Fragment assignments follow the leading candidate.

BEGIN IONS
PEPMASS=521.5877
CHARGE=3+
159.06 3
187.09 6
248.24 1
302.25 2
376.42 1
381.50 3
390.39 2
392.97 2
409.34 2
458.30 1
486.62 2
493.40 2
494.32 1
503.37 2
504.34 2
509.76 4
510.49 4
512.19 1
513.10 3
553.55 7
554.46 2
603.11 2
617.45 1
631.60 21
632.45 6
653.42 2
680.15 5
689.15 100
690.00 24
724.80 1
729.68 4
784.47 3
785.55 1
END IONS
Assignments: [(653.42, "y5"), (784.47, "y6"), (392.97, "y6++"), (553.55, "y9++"), (603.11, "y10++"), (631.60, "y11++"), (689.15, "y12++"), (187.09, "b2"), (390.39, "b8++"), (159.06, "a2"), (785.55, "y6 M+1")]
Interpretation: DADGVHLAMEYLTK (confidence 99%)
Modifications: none; Formula: C68H107N17O23S; Share of listed intensity explained: 67%; Cleavages seen: 6 of 13; Precursor neutral mass: 1561.741 Da; Order taken from the database: D1-A2, H6-A8, E10-K14

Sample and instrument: Organisms in this study: Bathymodiolus thermophilus and Bathymodiolus azoricus. Experimental condition: material: gill tissue. Digest: trypsin. Fragments were measured at unit resolution, so match them within 0.5 m/z.